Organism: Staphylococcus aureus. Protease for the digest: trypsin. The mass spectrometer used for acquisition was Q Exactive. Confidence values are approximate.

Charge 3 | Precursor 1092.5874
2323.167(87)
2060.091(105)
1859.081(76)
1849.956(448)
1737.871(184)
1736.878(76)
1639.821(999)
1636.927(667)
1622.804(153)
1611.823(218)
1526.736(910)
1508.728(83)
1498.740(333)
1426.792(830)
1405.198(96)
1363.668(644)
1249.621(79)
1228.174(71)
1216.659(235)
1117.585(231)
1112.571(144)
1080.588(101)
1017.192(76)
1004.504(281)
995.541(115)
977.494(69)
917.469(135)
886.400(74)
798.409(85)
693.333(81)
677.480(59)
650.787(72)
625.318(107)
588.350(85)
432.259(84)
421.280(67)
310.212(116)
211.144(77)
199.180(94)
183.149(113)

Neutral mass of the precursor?
3274.740 Da, which is the difference m/z − 1.00728 multiplied by 3.

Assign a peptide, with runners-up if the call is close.
1. IIELTNHYGAHNYLPLPIVISEAEGVWVK, confident, 99%

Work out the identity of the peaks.
y_3 (432.259) | y_5 (588.350) | y_8 (917.469) | y_9 (1004.504) | y_10 (1117.585) | y_11 (1216.659) | y_13 (1426.792) | y_15 (1636.927) | y_27+++ (1017.192) | b_10 (1112.571) | b_11 (1249.621) | b_11++ (625.318) | b_12 (1363.668) | b_13 (1526.736) | b_14 (1639.821) | b_15 (1736.878) | b_16 (1849.956) | b_18 (2060.091) | b_13-H2O (1508.728) | b_14-NH3 (1622.804) | a_2 (199.180) | a_13 (1498.740) | a_14 (1611.823) | internal-LP-CO (183.149) | internal-LP (211.144) | internal-PIV (310.212) | internal-LPLP (421.280)